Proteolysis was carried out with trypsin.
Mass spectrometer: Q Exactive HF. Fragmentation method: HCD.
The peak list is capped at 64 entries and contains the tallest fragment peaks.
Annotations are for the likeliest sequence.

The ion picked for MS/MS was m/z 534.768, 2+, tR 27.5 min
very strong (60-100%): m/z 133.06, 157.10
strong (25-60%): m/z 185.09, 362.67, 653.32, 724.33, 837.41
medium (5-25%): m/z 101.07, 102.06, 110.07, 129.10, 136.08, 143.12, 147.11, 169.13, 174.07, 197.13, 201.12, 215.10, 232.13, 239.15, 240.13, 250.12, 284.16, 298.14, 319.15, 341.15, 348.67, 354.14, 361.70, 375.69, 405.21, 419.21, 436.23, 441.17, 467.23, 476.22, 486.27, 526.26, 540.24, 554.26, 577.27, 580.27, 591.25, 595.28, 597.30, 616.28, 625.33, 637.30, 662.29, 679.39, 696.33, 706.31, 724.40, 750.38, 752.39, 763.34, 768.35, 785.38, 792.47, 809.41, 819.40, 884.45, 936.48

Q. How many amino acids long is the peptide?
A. The peptide is 10 residues long.

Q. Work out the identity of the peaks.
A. {"y1+": 133.06, "y2+": 232.13, "y7+": 785.38, "y8+": 884.45, "b2+": 185.09, "b3+": 284.16, "b6+": 595.28, "b6++": 298.14, "b7+": 724.33, "b7++": 362.67, "b8+": 837.41, "b8++": 419.21, "b9+": 936.48, "y2-NH3+": 215.10, "y7-NH3+": 768.35, "b6-H2O+": 577.27, "b7-H2O+": 706.31, "b8-H2O+": 819.40, "a2+": 157.10, "a7+": 696.33, "a8+": 809.41, "precursor-NH3++": 526.26, "internal PV-CO": 169.13, "internal PV": 197.13, "internal SHE": 354.14, "internal SSHE": 441.17, "internal SHEL": 467.23, "internal PVSSHE": 637.30, "immonium E": 102.06, "immonium H": 110.07}

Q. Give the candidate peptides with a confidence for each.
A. SPVSSHELVN, confident

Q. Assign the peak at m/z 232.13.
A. The peak at m/z 232.13 is y2+: the last 2 residues (VN), charge 1+.